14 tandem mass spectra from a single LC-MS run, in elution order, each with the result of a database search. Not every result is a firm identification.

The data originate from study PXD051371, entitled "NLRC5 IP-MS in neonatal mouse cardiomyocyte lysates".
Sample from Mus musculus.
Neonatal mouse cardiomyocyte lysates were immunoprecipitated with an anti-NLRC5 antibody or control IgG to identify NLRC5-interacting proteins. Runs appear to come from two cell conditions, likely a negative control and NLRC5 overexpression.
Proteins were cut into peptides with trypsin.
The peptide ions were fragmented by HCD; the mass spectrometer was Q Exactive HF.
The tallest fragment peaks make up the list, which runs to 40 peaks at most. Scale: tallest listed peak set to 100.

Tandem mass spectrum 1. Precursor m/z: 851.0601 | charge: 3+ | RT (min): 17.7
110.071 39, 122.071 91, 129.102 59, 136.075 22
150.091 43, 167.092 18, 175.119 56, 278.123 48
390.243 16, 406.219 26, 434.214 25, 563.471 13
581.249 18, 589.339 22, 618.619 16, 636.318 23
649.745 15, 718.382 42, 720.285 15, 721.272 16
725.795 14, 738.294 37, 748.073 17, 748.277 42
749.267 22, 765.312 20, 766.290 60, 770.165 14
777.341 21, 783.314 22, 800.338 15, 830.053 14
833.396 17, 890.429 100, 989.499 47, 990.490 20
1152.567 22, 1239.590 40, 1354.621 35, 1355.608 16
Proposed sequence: (+27.99)-HQGVMVGM(+15.99)GQKDSYVGDEAQSKR
Estimated confidence: 70%
Next best: (+27.99)-HQGVM(+15.99)VGMGQKDSYVGDEAQSKR 5%
Positional isomers that this scan does not fully resolve.
Peak assignments, taking the likeliest candidate:
110.071 39 "immonium H", 122.071 91 "?", 129.102 59 "?", 136.075 22 "immonium Y"
150.091 43 "?", 167.092 18 "?", 175.119 56 "y1", 278.123 48 "?"
390.243 16 "y3", 406.219 26 "?", 434.214 25 "?", 563.471 13 "?"
581.249 18 "b5", 589.339 22 "y5", 618.619 16 "?", 636.318 23 "?"
649.745 15 "?", 718.382 42 "y6", 720.285 15 "?", 721.272 16 "?"
725.795 14 "?", 738.294 37 "?", 748.073 17 "?", 748.277 42 "?"
749.267 22 "?", 765.312 20 "?", 766.290 60 "?", 770.165 14 "?"
777.341 21 "?", 783.314 22 "?", 800.338 15 "?", 830.053 14 "?"
833.396 17 "?", 890.429 100 "y8", 989.499 47 "y9", 990.490 20 "?"
1152.567 22 "y10", 1239.590 40 "y11", 1354.621 35 "y12", 1355.608 16 "?"

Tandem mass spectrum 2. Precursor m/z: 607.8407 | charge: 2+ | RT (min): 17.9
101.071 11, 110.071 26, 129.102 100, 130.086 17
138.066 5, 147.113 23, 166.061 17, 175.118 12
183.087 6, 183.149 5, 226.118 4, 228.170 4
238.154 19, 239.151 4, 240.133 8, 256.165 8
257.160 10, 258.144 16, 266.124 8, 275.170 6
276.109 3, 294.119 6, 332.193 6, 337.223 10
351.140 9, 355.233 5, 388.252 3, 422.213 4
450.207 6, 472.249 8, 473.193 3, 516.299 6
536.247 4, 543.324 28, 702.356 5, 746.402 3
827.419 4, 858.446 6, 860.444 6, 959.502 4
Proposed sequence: (+27.99)-VKVNKDDIQK
Estimated confidence: 90%
Next best: none
Mass error: +0.2 ppm
Bonds covered: 6 of 9
Protein match: Myosin-9 (Myh9, Q8VDD5)
Order not fixed by the main ion series: V1-K2, K5-D7
Peak assignments:
101.071 11 "immonium Q", 110.071 26 "?", 129.102 100 "y1-H2O", 130.086 17 "y1-NH3"
138.066 5 "?", 147.113 23 "y1", 166.061 17 "?", 175.118 12 "?"
183.087 6 "?", 183.149 5 "?", 226.118 4 "?", 228.170 4 "a2"
238.154 19 "b2-H2O", 239.151 4 "?", 240.133 8 "?", 256.165 8 "b2"
257.160 10 "y2-H2O", 258.144 16 "y2-NH3", 266.124 8 "?", 275.170 6 "y2"
276.109 3 "?", 294.119 6 "?", 332.193 6 "?", 337.223 10 "b3-H2O"
351.140 9 "?", 355.233 5 "b3", 388.252 3 "y3", 422.213 4 "y7-NH3²⁺"
450.207 6 "?", 472.249 8 "?", 473.193 3 "?", 516.299 6 "?"
536.247 4 "?", 543.324 28 "?", 702.356 5 "?", 746.402 3 "y6"
827.419 4 "b7", 858.446 6 "?", 860.444 6 "y7", 959.502 4 "y8"

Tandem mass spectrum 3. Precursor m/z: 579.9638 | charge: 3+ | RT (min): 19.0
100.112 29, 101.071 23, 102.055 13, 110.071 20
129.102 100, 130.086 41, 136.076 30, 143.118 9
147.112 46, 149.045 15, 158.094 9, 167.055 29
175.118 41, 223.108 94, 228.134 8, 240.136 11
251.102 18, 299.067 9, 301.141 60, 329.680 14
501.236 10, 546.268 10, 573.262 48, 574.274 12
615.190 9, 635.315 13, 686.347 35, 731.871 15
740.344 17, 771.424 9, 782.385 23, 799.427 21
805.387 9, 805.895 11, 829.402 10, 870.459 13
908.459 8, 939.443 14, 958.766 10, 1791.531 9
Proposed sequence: ASREEILAQAKENEK and a sodium ion in place of a proton (+21.982 Da), position not fixed by the fragments
Estimated confidence: 90%
Next best: none
Protein match: Myosin-9 (Myh9, Q8VDD5)
Peak assignments:
100.112 29 "?", 101.071 23 "immonium Q", 102.055 13 "immonium E", 110.071 20 "?"
129.102 100 "y1-H2O", 130.086 41 "y1-NH3", 136.076 30 "?", 143.118 9 "?"
147.112 46 "y1", 149.045 15 "?", 158.094 9 "b3²⁺", 167.055 29 "?"
175.118 41 "?", 223.108 94 "?", 228.134 8 "?", 240.136 11 "?"
251.102 18 "?", 299.067 9 "?", 301.141 60 "?", 329.680 14 "?"
501.236 10 "?", 546.268 10 "?", 573.262 48 "b5", 574.274 12 "?"
615.190 9 "?", 635.315 13 "?", 686.347 35 "b6", 731.871 15 "b13²⁺"
740.344 17 "y6", 771.424 9 "?", 782.385 23 "?", 799.427 21 "b7"
805.387 9 "?", 805.895 11 "?", 829.402 10 "?", 870.459 13 "b8"
908.459 8 "?", 939.443 14 "y8", 958.766 10 "?", 1791.531 9 "?"

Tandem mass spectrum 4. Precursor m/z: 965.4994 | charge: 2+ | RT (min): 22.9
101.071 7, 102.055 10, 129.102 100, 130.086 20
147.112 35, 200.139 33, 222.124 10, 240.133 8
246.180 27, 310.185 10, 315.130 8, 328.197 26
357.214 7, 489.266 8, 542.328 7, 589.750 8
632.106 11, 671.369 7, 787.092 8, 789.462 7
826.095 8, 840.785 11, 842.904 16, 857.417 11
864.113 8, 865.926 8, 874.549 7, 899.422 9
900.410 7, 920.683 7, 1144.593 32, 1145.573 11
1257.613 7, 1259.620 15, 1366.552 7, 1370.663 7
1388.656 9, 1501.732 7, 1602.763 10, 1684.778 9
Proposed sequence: AKQTLEN(+0.98)ERGELANEVK
Estimated confidence: 98%
Next best: none
Mass error: +2.0 ppm
Bonds covered: 10 of 16
Protein match: Myosin-9 (Myh9, Q8VDD5)
Order not fixed by the main ion series: A1-K2, E8-E11, L12-A13, N14-E15
Peak assignments:
101.071 7 "immonium Q", 102.055 10 "immonium E", 129.102 100 "y1-H2O", 130.086 20 "y1-NH3"
147.112 35 "y1", 200.139 33 "b2", 222.124 10 "?", 240.133 8 "?"
246.180 27 "y2", 310.185 10 "b3-H2O", 315.130 8 "int(ANE)", 328.197 26 "b3"
357.214 7 "y3-H2O", 489.266 8 "y4", 542.328 7 "b5", 589.750 8 "?"
632.106 11 "?", 671.369 7 "b6", 787.092 8 "?", 789.462 7 "?"
826.095 8 "?", 840.785 11 "?", 842.904 16 "b15²⁺", 857.417 11 "y15-NH3²⁺"
864.113 8 "?", 865.926 8 "y15²⁺", 874.549 7 "?", 899.422 9 "?"
900.410 7 "?", 920.683 7 "?", 1144.593 32 "y10", 1145.573 11 "?"
1257.613 7 "b11", 1259.620 15 "y11", 1366.552 7 "?", 1370.663 7 "y12-H2O"
1388.656 9 "y12", 1501.732 7 "y13", 1602.763 10 "?", 1684.778 9 "?"

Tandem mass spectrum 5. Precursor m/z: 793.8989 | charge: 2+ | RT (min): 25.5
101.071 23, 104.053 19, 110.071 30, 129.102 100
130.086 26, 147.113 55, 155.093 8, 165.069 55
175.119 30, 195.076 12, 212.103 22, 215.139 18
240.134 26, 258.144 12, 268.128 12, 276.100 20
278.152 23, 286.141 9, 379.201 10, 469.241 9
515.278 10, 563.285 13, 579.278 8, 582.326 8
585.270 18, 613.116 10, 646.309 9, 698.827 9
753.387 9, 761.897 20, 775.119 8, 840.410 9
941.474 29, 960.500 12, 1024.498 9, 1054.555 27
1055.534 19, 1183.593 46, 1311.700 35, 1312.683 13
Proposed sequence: not identified

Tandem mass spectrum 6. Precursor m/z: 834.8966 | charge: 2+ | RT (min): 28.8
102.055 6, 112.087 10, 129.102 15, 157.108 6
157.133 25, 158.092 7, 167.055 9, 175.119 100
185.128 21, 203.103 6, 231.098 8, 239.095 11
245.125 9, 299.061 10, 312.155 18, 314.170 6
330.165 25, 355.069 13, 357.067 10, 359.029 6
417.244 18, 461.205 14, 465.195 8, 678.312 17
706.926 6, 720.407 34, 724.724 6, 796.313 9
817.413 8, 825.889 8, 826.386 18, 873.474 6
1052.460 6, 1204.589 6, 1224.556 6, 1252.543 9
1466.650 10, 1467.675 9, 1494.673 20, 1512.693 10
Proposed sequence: ALEEAMEQKAELER, carrying a sodium ion in place of a proton (+21.982 Da) at an undetermined site
Estimated confidence: 90%
Next best: none
Protein match: Myosin-9 (Myh9, Q8VDD5)
Peak assignments:
102.055 6 "immonium E", 112.087 10 "immonium R-NH3", 129.102 15 "?", 157.108 6 "y1-H2O"
157.133 25 "a2", 158.092 7 "y1-NH3", 167.055 9 "?", 175.119 100 "y1"
185.128 21 "b2", 203.103 6 "?", 231.098 8 "?", 239.095 11 "?"
245.125 9 "?", 299.061 10 "?", 312.155 18 "?", 314.170 6 "b3"
330.165 25 "?", 355.069 13 "?", 357.067 10 "?", 359.029 6 "?"
417.244 18 "y3", 461.205 14 "?", 465.195 8 "b4", 678.312 17 "y11²⁺"
706.926 6 "?", 720.407 34 "?", 724.724 6 "?", 796.313 9 "b7"
817.413 8 "?", 825.889 8 "precursor-H2O²⁺", 826.386 18 "precursor-NH3²⁺", 873.474 6 "y7"
1052.460 6 "b9", 1204.589 6 "y10", 1224.556 6 "a11", 1252.543 9 "b11"
1466.650 10 "y12-H2O", 1467.675 9 "?", 1494.673 20 "b13", 1512.693 10 "?"

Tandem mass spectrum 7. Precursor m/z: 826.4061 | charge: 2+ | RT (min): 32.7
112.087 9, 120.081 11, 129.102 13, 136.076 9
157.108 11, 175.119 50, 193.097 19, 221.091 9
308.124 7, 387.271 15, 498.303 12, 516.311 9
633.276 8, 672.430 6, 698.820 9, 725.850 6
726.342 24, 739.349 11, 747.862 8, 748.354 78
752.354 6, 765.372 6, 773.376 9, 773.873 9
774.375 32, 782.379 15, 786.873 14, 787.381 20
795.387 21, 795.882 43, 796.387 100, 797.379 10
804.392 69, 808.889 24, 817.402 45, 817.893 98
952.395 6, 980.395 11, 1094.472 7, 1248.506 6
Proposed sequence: GYSFTTTAEREIVR plus a sodium ion in place of a proton (+21.982 Da), site not determined
Estimated confidence: 40%
Next best: none
Peak assignments:
112.087 9 "immonium R-NH3", 120.081 11 "immonium F", 129.102 13 "?", 136.076 9 "immonium Y"
157.108 11 "y1-H2O", 175.119 50 "y1", 193.097 19 "a2", 221.091 9 "b2"
308.124 7 "b3", 387.271 15 "y3", 498.303 12 "y4-H2O", 516.311 9 "y4"
633.276 8 "b11²⁺", 672.430 6 "?", 698.820 9 "?", 725.850 6 "?"
726.342 24 "?", 739.349 11 "b13²⁺", 747.862 8 "?", 748.354 78 "?"
752.354 6 "?", 765.372 6 "?", 773.376 9 "?", 773.873 9 "?"
774.375 32 "?", 782.379 15 "?", 786.873 14 "?", 787.381 20 "?"
795.387 21 "?", 795.882 43 "?", 796.387 100 "?", 797.379 10 "?"
804.392 69 "?", 808.889 24 "?", 817.402 45 "precursor-H2O²⁺", 817.893 98 "precursor-NH3²⁺"
952.395 6 "a9", 980.395 11 "b9", 1094.472 7 "?", 1248.506 6 "b11-NH3"

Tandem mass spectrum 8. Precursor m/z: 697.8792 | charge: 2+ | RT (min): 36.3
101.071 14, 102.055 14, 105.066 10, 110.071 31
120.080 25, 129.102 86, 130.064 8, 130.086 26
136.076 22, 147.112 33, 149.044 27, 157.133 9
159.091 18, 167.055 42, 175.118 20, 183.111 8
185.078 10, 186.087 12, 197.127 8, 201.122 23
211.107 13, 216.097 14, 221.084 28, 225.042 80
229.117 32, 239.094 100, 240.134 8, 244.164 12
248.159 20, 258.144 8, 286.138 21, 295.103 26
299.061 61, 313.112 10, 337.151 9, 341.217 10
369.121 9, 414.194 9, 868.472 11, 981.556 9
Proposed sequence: (+27.99)-TVGQLYKESLTK
Estimated confidence: 70%
Next best: none
Peak assignments:
101.071 14 "immonium Q", 102.055 14 "a1", 105.066 10 "?", 110.071 31 "?"
120.080 25 "?", 129.102 86 "y1-H2O", 130.064 8 "?", 130.086 26 "y1-NH3"
136.076 22 "immonium Y", 147.112 33 "y1", 149.044 27 "?", 157.133 9 "?"
159.091 18 "?", 167.055 42 "?", 175.118 20 "?", 183.111 8 "?"
185.078 10 "?", 186.087 12 "?", 197.127 8 "?", 201.122 23 "a2"
211.107 13 "b2-H2O", 216.097 14 "?", 221.084 28 "?", 225.042 80 "?"
229.117 32 "b2", 239.094 100 "?", 240.134 8 "?", 244.164 12 "?"
248.159 20 "y2", 258.144 8 "a3", 286.138 21 "b3", 295.103 26 "?"
299.061 61 "?", 313.112 10 "?", 337.151 9 "?", 341.217 10 "?"
369.121 9 "?", 414.194 9 "b4", 868.472 11 "y7", 981.556 9 "y8"

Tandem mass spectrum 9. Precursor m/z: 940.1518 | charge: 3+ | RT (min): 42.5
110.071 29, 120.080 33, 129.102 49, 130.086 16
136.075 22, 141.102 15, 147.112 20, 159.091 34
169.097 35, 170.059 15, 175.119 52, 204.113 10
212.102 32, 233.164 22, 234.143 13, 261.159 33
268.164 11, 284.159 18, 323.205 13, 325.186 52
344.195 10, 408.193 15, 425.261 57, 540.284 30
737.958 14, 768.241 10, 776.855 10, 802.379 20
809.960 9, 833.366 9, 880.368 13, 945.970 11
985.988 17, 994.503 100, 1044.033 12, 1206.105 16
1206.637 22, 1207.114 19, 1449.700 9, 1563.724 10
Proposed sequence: LFM(+15.99)PNLVPPKIPDGERVD(-18.01)FDDIHR
Estimated confidence: 15%
Next best: LFM(+15.99)PNLVPPKIPD(-18.01)GERVDFDDIHR 15%
Positional isomers that this scan does not fully resolve.
Peak assignments, taking the likeliest candidate:
110.071 29 "immonium H", 120.080 33 "immonium F", 129.102 49 "?", 130.086 16 "?"
136.075 22 "?", 141.102 15 "?", 147.112 20 "?", 159.091 34 "?"
169.097 35 "?", 170.059 15 "?", 175.119 52 "y1", 204.113 10 "?"
212.102 32 "int(PN)", 233.164 22 "a2", 234.143 13 "?", 261.159 33 "b2"
268.164 11 "?", 284.159 18 "?", 323.205 13 "int(PPK)", 325.186 52 "int(PNL)"
344.195 10 "b3-CH4SO", 408.193 15 "b3", 425.261 57 "y3", 540.284 30 "y4"
737.958 14 "?", 768.241 10 "?", 776.855 10 "y13²⁺", 802.379 20 "y6"
809.960 9 "?", 833.366 9 "?", 880.368 13 "?", 945.970 11 "y16²⁺"
985.988 17 "y17-NH3²⁺", 994.503 100 "y17²⁺", 1044.033 12 "y18²⁺", 1206.105 16 "y21²⁺"
1206.637 22 "?", 1207.114 19 "?", 1449.700 9 "?", 1563.724 10 "?"

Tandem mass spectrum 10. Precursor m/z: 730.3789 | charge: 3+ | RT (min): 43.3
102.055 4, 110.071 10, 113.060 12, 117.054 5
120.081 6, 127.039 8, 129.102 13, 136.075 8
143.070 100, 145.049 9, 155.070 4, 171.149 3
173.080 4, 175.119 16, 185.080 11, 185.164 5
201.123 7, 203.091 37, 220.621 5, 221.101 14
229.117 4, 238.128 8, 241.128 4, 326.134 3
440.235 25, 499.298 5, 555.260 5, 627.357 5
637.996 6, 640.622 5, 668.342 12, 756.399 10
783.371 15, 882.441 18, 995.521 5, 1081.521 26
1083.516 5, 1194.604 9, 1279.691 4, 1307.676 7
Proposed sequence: TRLQQELDD(-18.01)LLVDLDHQR
Estimated confidence: 45%
Next best: TRLQQELD(-18.01)DLLVDLDHQR 45%
Positional isomers that this scan does not fully resolve.
Protein match: Myosin-9 (Myh9, Q8VDD5)
Peak assignments, taking the likeliest candidate:
102.055 4 "immonium E", 110.071 10 "immonium H", 113.060 12 "?", 117.054 5 "?"
120.081 6 "?", 127.039 8 "?", 129.102 13 "?", 136.075 8 "?"
143.070 100 "?", 145.049 9 "?", 155.070 4 "?", 171.149 3 "?"
173.080 4 "?", 175.119 16 "y1", 185.080 11 "?", 185.164 5 "?"
201.123 7 "?", 203.091 37 "?", 220.621 5 "y3²⁺", 221.101 14 "?"
229.117 4 "?", 238.128 8 "?", 241.128 4 "b2-NH3", 326.134 3 "int(LDD(-18.01))"
440.235 25 "y3", 499.298 5 "b4", 555.260 5 "y4", 627.357 5 "b5"
637.996 6 "?", 640.622 5 "?", 668.342 12 "y5", 756.399 10 "b6"
783.371 15 "y6", 882.441 18 "y7", 995.521 5 "y8", 1081.521 26 "b9"
1083.516 5 "?", 1194.604 9 "b10", 1279.691 4 "a11", 1307.676 7 "b11"

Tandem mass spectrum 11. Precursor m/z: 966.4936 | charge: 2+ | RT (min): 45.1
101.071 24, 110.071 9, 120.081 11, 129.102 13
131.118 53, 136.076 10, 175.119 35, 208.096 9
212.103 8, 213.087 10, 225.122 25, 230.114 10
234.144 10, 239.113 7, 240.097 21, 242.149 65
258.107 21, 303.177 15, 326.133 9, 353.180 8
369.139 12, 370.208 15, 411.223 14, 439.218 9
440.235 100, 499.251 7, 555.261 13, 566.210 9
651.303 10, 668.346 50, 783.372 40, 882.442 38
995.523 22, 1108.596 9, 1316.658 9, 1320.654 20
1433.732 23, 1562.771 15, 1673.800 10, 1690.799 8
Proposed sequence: LQQELD(-18.01)DLLVDLDHQR
Estimated confidence: 50%
Next best: LQQELDD(-18.01)LLVDLDHQR 40%
Positional isomers that this scan does not fully resolve.
Protein match: Myosin-9 (Myh9, Q8VDD5)
Peak assignments, taking the likeliest candidate:
101.071 24 "immonium Q", 110.071 9 "immonium H", 120.081 11 "?", 129.102 13 "?"
131.118 53 "?", 136.076 10 "?", 175.119 35 "y1", 208.096 9 "?"
212.103 8 "?", 213.087 10 "?", 225.122 25 "b2-NH3", 230.114 10 "int(QE-CO)"
234.144 10 "?", 239.113 7 "?", 240.097 21 "int(QE-H2O)", 242.149 65 "b2"
258.107 21 "int(QE)", 303.177 15 "y2", 326.133 9 "int(LD(-18.01)D)", 353.180 8 "b3-NH3"
369.139 12 "?", 370.208 15 "b3", 411.223 14 "?", 439.218 9 "int(LD(-18.01)DL)"
440.235 100 "y3", 499.251 7 "b4", 555.261 13 "y4", 566.210 9 "?"
651.303 10 "?", 668.346 50 "y5", 783.372 40 "y6", 882.442 38 "y7"
995.523 22 "y8", 1108.596 9 "?", 1316.658 9 "?", 1320.654 20 "y11"
1433.732 23 "y12", 1562.771 15 "y13", 1673.800 10 "y14-NH3", 1690.799 8 "?"

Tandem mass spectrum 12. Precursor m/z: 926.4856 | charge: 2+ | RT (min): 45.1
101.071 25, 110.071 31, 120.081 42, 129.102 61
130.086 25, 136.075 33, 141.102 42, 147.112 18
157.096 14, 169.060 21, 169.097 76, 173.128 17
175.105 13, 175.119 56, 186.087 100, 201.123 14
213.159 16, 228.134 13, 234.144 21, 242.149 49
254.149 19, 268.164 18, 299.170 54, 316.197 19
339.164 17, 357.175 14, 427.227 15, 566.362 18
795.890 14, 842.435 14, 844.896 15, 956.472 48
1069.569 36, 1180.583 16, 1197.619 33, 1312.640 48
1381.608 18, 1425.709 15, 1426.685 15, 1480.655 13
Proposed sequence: ANLQIDQINTD(-18.01)LNLER
Estimated confidence: 60%
Next best: ANLQIDQINT(-18.01)DLNLER 20%; ANLQIDQINTDLNLE(-18.01)R 10%
Positional isomers that this scan does not fully resolve.
Protein match: Myosin-9 (Myh9, Q8VDD5)
Peak assignments, taking the likeliest candidate:
101.071 25 "immonium Q", 110.071 31 "?", 120.081 42 "?", 129.102 61 "?"
130.086 25 "?", 136.075 33 "?", 141.102 42 "?", 147.112 18 "?"
157.096 14 "?", 169.060 21 "b2-NH3", 169.097 76 "?", 173.128 17 "?"
175.105 13 "?", 175.119 56 "y1", 186.087 100 "b2", 201.123 14 "?"
213.159 16 "?", 228.134 13 "?", 234.144 21 "?", 242.149 49 "?"
254.149 19 "?", 268.164 18 "?", 299.170 54 "b3", 316.197 19 "?"
339.164 17 "?", 357.175 14 "int(QID)", 427.227 15 "b4", 566.362 18 "?"
795.890 14 "?", 842.435 14 "y7", 844.896 15 "?", 956.472 48 "y8"
1069.569 36 "y9", 1180.583 16 "y10-NH3", 1197.619 33 "y10", 1312.640 48 "y11"
1381.608 18 "?", 1425.709 15 "y12", 1426.685 15 "?", 1480.655 13 "?"

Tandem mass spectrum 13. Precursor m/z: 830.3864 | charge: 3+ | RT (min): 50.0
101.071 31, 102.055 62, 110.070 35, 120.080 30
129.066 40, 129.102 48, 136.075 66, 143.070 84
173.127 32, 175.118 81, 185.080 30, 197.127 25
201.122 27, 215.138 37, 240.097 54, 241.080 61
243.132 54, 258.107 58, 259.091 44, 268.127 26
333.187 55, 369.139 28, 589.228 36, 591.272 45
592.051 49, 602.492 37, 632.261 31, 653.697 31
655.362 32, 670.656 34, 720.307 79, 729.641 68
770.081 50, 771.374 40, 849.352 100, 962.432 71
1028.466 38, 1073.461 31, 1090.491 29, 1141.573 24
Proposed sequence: (+27.99)-KMQQNIQELEEQLEEEESAR
Estimated confidence: 25%
Next best: none
Peak assignments:
101.071 31 "immonium Q", 102.055 62 "immonium E", 110.070 35 "?", 120.080 30 "?"
129.066 40 "?", 129.102 48 "a1", 136.075 66 "?", 143.070 84 "?"
173.127 32 "?", 175.118 81 "y1", 185.080 30 "?", 197.127 25 "?"
201.122 27 "?", 215.138 37 "?", 240.097 54 "?", 241.080 61 "?"
243.132 54 "?", 258.107 58 "?", 259.091 44 "?", 268.127 26 "?"
333.187 55 "y3", 369.139 28 "?", 589.228 36 "?", 591.272 45 "y5"
592.051 49 "?", 602.492 37 "?", 632.261 31 "?", 653.697 31 "?"
655.362 32 "?", 670.656 34 "?", 720.307 79 "y6", 729.641 68 "?"
770.081 50 "?", 771.374 40 "b6", 849.352 100 "y7", 962.432 71 "y8"
1028.466 38 "b8", 1073.461 31 "y9-NH3", 1090.491 29 "y9", 1141.573 24 "b9"

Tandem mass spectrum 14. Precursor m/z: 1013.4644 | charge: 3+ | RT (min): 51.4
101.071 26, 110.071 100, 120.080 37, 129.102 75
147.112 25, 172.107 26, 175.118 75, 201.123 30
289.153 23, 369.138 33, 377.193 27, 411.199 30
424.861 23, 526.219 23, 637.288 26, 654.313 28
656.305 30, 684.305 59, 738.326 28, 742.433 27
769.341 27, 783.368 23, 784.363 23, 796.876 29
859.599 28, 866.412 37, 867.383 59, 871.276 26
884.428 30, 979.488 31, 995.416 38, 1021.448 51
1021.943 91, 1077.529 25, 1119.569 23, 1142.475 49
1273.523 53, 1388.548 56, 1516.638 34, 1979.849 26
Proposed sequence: (+27.99)-FLSNGHVTIPGQQDKDMFQETMEAMR
Estimated confidence: 90%
Next best: none
Mass error: -0.6 ppm
Bonds covered: 15 of 25
Protein match: Myosin-9 (Myh9, Q8VDD5)
Order not fixed by the main ion series: F1-L2, S3-H6, P10-D14, M22-E23, A24-M25
Peak assignments:
101.071 26 "immonium Q", 110.071 100 "immonium H", 120.080 37 "immonium F", 129.102 75 "?"
147.112 25 "?", 172.107 26 "?", 175.118 75 "y1", 201.123 30 "int(LS)"
289.153 23 "b2", 369.138 33 "?", 377.193 27 "y3", 411.199 30 "int(PGQQ)"
424.861 23 "?", 526.219 23 "int(PGQQD)", 637.288 26 "y5", 654.313 28 "int(PGQQDK)"
656.305 30 "a6", 684.305 59 "b6", 738.326 28 "y6", 742.433 27 "?"
769.341 27 "?", 783.368 23 "b7", 784.363 23 "?", 796.876 29 "?"
859.599 28 "?", 866.412 37 "b8-H2O", 867.383 59 "y7", 871.276 26 "?"
884.428 30 "b8", 979.488 31 "b9-H2O", 995.416 38 "y8", 1021.448 51 "y17²⁺"
1021.943 91 "y17²⁺ M+1", 1077.529 25 "b10-NH3", 1119.569 23 "?", 1142.475 49 "y9"
1273.523 53 "y10", 1388.548 56 "y11", 1516.638 34 "y12", 1979.849 26 "?"